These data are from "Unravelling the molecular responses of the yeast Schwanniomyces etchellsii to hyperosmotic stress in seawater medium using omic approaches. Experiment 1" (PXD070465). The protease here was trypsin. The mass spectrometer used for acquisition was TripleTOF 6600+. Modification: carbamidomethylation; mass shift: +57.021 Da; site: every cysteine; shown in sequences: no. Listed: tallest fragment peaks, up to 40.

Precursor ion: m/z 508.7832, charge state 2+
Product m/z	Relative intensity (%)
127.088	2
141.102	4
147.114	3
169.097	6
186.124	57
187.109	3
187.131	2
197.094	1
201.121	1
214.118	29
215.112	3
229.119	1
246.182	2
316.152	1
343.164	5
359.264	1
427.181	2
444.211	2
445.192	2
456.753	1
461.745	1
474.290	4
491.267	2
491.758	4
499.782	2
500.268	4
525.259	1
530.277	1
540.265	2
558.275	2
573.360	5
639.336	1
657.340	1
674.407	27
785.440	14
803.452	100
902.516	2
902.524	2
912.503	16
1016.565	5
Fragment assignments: 147.114 y1+ +K, 246.182 y2+ +V, 359.264 y3+ +I, 474.290 y4+ +D, 573.360 y5+ +V, 674.407 y6+ +T, 803.452 y7+ +E, 902.516 y8+ +V, 214.118 b2+ +NV, 343.164 b3+ +E, 444.211 b4+ +T, 785.440 y7-H2O+, 197.094 b2-NH3+, 427.181 b4-NH3+, 525.259 b5-H2O+, 186.124 a2+, 499.782 precursor-H2O++, 500.268 precursor-NH3++, 1016.565 precursor+, 201.121 internal TV, 229.119 internal VE, 316.152 internal TVD, 445.192 internal ETVD
Assignment: NVETVDIVK
Probability correct: 99%
Alternative assignments: none in contention
Molecular formula: C44H77N11O16 | Theoretical neutral mass: 1015.5550 Da | Bonds covered: 8 of 8 | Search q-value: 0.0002 | Stretches of unproven order: none